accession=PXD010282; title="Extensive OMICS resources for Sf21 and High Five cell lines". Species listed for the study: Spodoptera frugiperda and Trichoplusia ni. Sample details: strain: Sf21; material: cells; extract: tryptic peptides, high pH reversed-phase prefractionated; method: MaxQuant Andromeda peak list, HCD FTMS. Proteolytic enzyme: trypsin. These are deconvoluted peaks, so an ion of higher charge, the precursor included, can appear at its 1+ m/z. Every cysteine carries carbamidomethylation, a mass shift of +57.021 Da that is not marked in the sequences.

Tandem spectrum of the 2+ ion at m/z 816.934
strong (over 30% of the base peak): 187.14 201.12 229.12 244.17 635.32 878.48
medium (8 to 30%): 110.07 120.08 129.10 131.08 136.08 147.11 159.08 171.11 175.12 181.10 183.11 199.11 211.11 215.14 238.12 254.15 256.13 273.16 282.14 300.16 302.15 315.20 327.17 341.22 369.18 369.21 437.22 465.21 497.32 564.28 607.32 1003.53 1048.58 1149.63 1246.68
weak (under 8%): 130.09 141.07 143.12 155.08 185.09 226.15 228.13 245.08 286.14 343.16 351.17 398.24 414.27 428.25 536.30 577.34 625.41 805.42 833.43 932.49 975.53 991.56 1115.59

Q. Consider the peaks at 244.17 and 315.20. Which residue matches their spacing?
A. It works out to 71.03, which fits alanine (A) (residue mass 71.04).

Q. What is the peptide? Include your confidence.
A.
  EVASPTGLPGFYVAPK (99%)

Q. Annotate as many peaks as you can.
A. 120.08 is immonium F | 129.10 is y1-H2O | 130.09 is y1-NH3 | 131.08 is AS-CO internal | 136.08 is immonium Y | 141.07 is AS-H2O internal | 143.12 is VA-CO internal | 147.11 is y1 | 155.08 is PG internal | 159.08 is AS internal | 171.11 is VA internal | 181.10 is PT-H2O internal | 185.09 is SP internal | 199.11 is PT internal | 201.12 is a2 | 211.11 is b2-H2O | 226.15 is y2-H2O | 229.12 is b2 | 238.12 is ASP-H2O internal | 244.17 is y2 | 256.13 is ASP internal | 282.14 is b3-H2O | 286.14 is SPT internal | 300.16 is b3 | 302.15 is PGF internal | 315.20 is y3 | 343.16 is SPTG internal | 369.18 is b4-H2O | 369.21 is PTGL internal | 414.27 is y4 | 465.21 is PGFY internal | 564.28 is PGFYV internal | 577.34 is y5 | 635.32 is PGFYVA internal | 878.48 is y8 | 991.56 is y9 | 1048.58 is y10 | 1149.63 is y11 | 1246.68 is y12

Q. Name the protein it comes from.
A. SFRICE_011904 (LOC118278152, A0A2H1VYK8, Spodoptera frugiperda), residues 185 to 200 (shared; other genes: 1).